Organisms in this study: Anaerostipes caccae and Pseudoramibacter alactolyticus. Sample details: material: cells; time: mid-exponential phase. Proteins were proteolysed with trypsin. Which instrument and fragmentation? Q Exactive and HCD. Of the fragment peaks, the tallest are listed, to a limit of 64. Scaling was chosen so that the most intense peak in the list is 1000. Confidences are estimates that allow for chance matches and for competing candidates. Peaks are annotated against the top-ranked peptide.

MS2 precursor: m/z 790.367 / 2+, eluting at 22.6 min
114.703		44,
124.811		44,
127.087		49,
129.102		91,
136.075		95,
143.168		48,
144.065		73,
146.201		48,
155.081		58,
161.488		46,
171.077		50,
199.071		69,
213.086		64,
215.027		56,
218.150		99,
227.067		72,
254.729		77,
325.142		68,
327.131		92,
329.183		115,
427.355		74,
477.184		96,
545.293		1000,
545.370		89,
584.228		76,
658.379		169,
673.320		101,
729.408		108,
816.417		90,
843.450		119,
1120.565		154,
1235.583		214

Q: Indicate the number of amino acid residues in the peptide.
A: The peptide is 15 residues long.

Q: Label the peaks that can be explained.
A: 129.102 is y1-H2O; 136.075 is imm. Y; 199.071 is b2-H2O; 218.150 is y2; 327.131 is b3-H2O; 329.183 is y3-H2O; 545.293 is y5; 658.379 is y6; 673.320 is y13-H2O²⁺; 729.408 is y7; 843.450 is y8; 1120.565 is y11; 1235.583 is y12

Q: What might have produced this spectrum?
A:
* DTQDGGYNALPTEAK (near certain, 99%)

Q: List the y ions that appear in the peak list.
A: y2, y5, y6, y7, y8, y11 and y12.

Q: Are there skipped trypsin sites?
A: Zero missed sites.

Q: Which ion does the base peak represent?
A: m/z 545.293 represents y5, namely the last 5 residues (PTEAK), charge 1+.